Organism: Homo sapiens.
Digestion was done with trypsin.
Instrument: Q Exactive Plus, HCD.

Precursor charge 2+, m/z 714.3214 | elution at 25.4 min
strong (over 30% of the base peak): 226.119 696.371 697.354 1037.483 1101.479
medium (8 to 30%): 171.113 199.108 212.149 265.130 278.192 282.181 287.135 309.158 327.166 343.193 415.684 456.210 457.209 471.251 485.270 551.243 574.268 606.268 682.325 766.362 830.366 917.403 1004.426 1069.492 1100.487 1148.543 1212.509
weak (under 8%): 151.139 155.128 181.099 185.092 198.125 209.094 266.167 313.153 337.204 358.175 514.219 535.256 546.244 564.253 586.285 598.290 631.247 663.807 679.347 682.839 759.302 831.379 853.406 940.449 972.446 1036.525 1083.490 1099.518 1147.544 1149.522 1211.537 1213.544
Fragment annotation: 1101.479 = y10; 1037.483 = y10-CH4SO; 226.119 = PQ internal; 830.366 = y7; 171.113 = a2; 199.108 = b2; 606.268 = y11-H2O++; 212.149 = y2; 551.243 = y10++; 327.166 = b3; 917.403 = y8; 1004.426 = y9; 1212.509 = y11-NH3; 471.251 = y4; 415.684 = y7++; 343.193 = y3; 682.325 = precursor-CH4SO++; 309.158 = b3-H2O; 1083.490 = y10-H2O; 663.807 = y12++; 198.125 = PQ-CO internal; 181.099 = b2-H2O; 155.128 = y1; 586.285 = y5; 598.290 = b6; 185.092 = PS internal; 313.153 = QPS internal; 1211.537 = y11-H2O
Proposed sequence: TPQPSSPM(ox)DQMGK(+8) (firm)
Mods: oxidation on M8 and a heavy SILAC label on K13; Chemical formula: C51[13C]6H94N14[15N]2O22S2; Error: -2.1 ppm; Bonds covered: 11 of 12; Protein match: AT-rich interactive domain-containing protein 1A (ARID1A, O14497); Species: Homo sapiens; Residues the ladder does not order: P7-M8